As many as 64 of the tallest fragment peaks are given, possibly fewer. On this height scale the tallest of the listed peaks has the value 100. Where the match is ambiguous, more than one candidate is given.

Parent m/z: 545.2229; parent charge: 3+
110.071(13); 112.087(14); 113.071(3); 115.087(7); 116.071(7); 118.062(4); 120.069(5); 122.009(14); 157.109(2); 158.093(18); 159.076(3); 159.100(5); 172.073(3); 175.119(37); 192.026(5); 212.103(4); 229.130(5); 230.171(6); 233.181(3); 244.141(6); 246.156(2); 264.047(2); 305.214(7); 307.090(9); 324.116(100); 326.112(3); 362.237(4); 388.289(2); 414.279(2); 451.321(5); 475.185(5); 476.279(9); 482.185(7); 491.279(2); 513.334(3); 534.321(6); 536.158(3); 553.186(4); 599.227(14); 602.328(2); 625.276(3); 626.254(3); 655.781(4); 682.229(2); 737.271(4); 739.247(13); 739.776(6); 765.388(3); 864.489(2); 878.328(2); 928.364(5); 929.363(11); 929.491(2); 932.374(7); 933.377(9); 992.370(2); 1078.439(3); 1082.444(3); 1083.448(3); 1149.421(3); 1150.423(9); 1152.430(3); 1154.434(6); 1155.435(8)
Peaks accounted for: 112.087 is imm(R-NH3), 157.109 is y1-H2O+, 158.093 is y1-NH3+, 175.119 is y1+, 264.047 is internal NC[+45.9877], 305.214 is tag ion, 307.090 is y2-NH3+, 324.116 is y2+, 362.237 is b1+, 476.279 is b2+, 536.158 is y4-NH3+, 553.186 is y4+, 625.276 is b3+, 655.781 is b9++, 682.229 is y5+, 739.247 is y6+, 878.328 is y7-NH3+, 992.370 is y8-NH3+
Peptide candidates:
- [+304.2071]-GNC[+45.9877]NRGENDC[+45.9877]R (confidence 0.99)
Mods: a TMTpro tag on the N-terminus, methylthio (MMTS) blocking on C3 and methylthio (MMTS) blocking on C10
Molecular formula: C53[13C]7H101N21[15N]2O22S4
Error: -5.0 ppm
Intensity explained: 50%
Residues whose order the peaks leave open: N4-R5, N8-D9

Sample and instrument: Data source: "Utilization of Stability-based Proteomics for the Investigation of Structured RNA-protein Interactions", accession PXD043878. Sample: Homo sapiens. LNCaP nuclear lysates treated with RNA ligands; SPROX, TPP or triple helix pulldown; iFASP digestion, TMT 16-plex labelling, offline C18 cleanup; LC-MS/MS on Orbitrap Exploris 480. Digested with trypsin. Peptides were fragmented with HCD and the spectra were recorded on Orbitrap Exploris 480.